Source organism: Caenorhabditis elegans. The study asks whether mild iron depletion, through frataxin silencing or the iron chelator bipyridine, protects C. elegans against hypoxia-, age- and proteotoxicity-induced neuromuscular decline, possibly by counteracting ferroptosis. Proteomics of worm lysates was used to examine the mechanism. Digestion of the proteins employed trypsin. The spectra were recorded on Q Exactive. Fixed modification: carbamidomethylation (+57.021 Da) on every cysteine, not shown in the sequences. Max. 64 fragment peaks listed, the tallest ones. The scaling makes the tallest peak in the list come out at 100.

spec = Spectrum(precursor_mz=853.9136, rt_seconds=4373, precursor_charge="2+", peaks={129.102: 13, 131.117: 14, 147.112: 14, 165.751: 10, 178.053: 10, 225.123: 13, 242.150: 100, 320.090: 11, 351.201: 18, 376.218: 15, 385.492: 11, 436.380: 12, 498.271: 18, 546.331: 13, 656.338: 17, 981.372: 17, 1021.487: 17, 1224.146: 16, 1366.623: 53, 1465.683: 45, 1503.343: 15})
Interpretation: IQVSEEDSLCAVQTK
Posterior probability: 90%
Could also be: n/a
Formula: C70H119N19O28S | Mass error: -3.9 ppm | Explained intensity: 62% | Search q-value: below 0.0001 | Source protein: Ig-like domain-containing protein (mrps-27, G5ECC9) | Residues whose order the peaks leave open: I1-Q2, S4-E6, D7-C10, A11-V12, Q13-T14
Peak assignments: {"147.112": "y1", "376.218": "y3", "546.331": "y5", "1021.487": "y9", "1366.623": "y12", "1465.683": "y13", "242.150": "b2", "129.102": "y1-18", "225.123": "b2-17"}